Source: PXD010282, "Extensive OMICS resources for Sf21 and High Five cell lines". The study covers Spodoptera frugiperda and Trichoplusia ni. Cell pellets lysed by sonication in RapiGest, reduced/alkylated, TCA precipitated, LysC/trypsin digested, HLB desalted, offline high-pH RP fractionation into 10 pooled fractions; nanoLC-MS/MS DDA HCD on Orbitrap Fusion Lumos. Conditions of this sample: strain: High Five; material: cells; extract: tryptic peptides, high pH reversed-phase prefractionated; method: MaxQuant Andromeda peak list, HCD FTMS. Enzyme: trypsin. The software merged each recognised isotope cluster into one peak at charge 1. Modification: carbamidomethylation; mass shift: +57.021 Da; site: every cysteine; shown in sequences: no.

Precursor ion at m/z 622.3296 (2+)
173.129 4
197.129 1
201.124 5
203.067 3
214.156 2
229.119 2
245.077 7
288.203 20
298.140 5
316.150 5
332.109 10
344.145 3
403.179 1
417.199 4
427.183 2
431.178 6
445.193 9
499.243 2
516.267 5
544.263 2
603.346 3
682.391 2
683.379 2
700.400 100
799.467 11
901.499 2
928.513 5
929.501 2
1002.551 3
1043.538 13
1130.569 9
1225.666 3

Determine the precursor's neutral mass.
By the relation M = (m/z − 1.00728) × 2, M is 1242.645 Da.

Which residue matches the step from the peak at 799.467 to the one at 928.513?
That is a gap of 129.046, so it matches glutamate (E) (residue mass 129.043).

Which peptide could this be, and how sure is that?
LSDEVPTVDLR 99%

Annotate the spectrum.
y2 at 288.203, y5 at 603.346, y6 at 700.400, y7 at 799.467, y8 at 928.513, y9 at 1043.538, y10 at 1130.569, b2 at 201.124, b3 at 316.150, b4 at 445.193, b5 at 544.263, y6-H2O at 682.391, y6-NH3 at 683.379, b3-H2O at 298.140, b4-H2O at 427.183, a2 at 173.129, a4 at 417.199, a5 at 516.267, VP internal at 197.129, SD internal at 203.067, EV internal at 229.119, DE internal at 245.077, SDE internal at 332.109, DEV internal at 344.145, SDEV internal at 431.178

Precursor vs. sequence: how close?
Theory gives m/z 622.3301; the error is then -0.8 ppm.

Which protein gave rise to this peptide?
Extended synaptotagmin-2-A isoform X1 (LOC113492714, A0A7E5VCV0, Trichoplusia ni), residues 285 to 295.